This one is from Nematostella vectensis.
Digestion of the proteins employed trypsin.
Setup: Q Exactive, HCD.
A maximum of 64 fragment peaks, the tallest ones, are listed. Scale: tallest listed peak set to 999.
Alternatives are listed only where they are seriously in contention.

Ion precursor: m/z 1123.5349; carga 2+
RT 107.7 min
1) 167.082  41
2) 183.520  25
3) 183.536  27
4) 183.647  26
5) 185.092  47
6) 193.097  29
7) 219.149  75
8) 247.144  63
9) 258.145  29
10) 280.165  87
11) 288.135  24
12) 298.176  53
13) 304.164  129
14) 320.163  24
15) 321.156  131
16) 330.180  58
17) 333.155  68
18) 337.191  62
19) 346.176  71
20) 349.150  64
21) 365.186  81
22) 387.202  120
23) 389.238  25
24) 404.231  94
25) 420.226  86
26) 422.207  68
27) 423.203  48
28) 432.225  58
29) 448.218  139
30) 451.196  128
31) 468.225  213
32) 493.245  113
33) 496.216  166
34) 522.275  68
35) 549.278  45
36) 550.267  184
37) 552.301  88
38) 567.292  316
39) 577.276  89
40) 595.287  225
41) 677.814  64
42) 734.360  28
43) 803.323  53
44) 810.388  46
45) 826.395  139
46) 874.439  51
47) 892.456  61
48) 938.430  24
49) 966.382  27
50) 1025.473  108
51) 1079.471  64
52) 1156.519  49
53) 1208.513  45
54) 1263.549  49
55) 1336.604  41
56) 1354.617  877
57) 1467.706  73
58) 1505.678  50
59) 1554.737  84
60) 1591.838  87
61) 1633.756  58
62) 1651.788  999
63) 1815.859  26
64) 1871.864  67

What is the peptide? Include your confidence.
* VFGAGYPSLPTMSQEEYLEK [firm]

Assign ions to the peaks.
  1651.788 y14
  1354.617 y11
  567.292 a6
  595.287 b6
  826.395 y14++
  304.164 b3
  1025.473 y8
  404.231 a5
  577.276 b6-H2O
  552.301 y4
  280.165 internal PSL-H2O
  1554.737 y13
  219.149 a2
  1467.706 y12
  333.155 internal FGAG
  1871.864 y16
  349.150 internal GAGY
  677.814 y11++
  247.144 b2
  892.456 b9
  432.225 b5
  298.176 internal PSL
  874.439 b9-H2O
  1156.519 y9
  185.092 internal PS
  810.388 y6
  167.082 internal PS-H2O
  1336.604 y11-H2O
  258.145 y2-H2O
  734.360 y12++
  389.238 y3

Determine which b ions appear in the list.
b2, b3, b5, b6 and b9.

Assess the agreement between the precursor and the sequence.
m/z calculated: 1123.5379. Resulting error: -2.7 ppm.

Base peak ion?
The ion at m/z 1651.788 is y14, corresponding to the last 14 residues (PSLPTMSQEEYLEK), charge 1+.

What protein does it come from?
Immunoglobulin-binding protein 1 (NEMVEDRAFT_v1g238312, A7RHJ2), residues 251 to 270.